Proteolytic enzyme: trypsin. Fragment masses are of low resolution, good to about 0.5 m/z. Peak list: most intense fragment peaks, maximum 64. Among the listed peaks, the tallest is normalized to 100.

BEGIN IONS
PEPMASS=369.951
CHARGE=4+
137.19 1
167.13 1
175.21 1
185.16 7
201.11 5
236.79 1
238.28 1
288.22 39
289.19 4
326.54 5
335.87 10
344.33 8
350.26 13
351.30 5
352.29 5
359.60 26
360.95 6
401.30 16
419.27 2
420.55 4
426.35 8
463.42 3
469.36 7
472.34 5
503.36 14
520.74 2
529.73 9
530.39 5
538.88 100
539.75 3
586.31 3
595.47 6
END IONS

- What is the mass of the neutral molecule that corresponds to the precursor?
  1475.775 Da, calculated as (m/z − 1.00728) × 4.

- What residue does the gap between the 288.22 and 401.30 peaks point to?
  For a gap of 113.08, the match is leucine or isoleucine (L/I), with residue mass 113.08.

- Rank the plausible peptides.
  1. AEDRKEFEALLR (confidence 99%)

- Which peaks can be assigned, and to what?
  201.11: b2
288.22: y2
335.87: b8+++ or y8+++
359.60: b9+++
401.30: y3
426.35: y10+++
503.36: b8++ or y8++
529.73: b9-H2O++
538.88: b9++
586.31: b10-H2O++
595.47: b10++

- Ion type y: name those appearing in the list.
  y2, y3 and y10.

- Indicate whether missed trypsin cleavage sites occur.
  Yes, 2; the enzyme did not cut after R4 and K5.

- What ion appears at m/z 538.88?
  m/z 538.88 = b9++; the first 9 residues (AEDRKEFEA), charge 2+.